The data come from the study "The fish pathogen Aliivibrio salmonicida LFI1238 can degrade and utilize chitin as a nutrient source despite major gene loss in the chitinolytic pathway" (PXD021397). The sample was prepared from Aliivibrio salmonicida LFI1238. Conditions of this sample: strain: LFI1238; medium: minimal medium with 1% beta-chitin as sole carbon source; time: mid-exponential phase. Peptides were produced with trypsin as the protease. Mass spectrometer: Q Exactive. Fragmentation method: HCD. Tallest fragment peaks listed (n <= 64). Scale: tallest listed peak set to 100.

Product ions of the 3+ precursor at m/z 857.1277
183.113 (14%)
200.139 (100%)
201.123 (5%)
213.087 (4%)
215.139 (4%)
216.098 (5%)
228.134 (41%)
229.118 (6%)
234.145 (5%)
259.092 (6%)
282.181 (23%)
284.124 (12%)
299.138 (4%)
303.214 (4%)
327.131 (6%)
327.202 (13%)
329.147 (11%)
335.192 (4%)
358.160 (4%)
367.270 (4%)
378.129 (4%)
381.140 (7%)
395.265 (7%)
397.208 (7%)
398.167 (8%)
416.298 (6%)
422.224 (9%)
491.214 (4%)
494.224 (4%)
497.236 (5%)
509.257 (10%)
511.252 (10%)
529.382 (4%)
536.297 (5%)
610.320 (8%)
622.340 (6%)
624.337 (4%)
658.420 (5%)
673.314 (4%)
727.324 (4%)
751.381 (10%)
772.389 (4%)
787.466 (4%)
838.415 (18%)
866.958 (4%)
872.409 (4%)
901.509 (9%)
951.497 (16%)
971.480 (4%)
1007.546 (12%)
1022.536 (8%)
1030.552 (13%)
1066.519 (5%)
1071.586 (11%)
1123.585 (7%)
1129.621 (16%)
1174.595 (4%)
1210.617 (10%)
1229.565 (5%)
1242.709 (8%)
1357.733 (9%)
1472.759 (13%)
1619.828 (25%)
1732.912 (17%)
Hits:
  NIVNDPAIIFDDIVENEEILKR - 0.90
Modified residues: none
Theoretical neutral mass: 2568.3435 Da
Source protein: ribonucleoside-diphosphate reductase (nrdB, B6EN44)
Protein's organism: Aliivibrio salmonicida
Order not shown by the fragments: N1-I2, N4-D5, P6-I8, K21-R22
What each peak is:
mz,ion
303.214,y2
416.298,y3
529.382,y4
658.420,y5
787.466,y6
901.509,y7
1030.552,y8
1129.621,y9
1242.709,y10
1357.733,y11
1472.759,y12
1619.828,y13
1732.912,y14
866.958,y14++
1007.546,y17++
228.134,b2
327.202,b3
200.139,a2
201.123,internal DI-CO
213.087,internal DP
229.118,internal DI
259.092,internal EE
282.181,internal PAI
284.124,internal DPA
327.131,internal NDP
329.147,internal VND
378.129,internal FDD
395.265,internal PAII
397.208,internal DPAI
398.167,internal NDPA
491.214,internal IFDD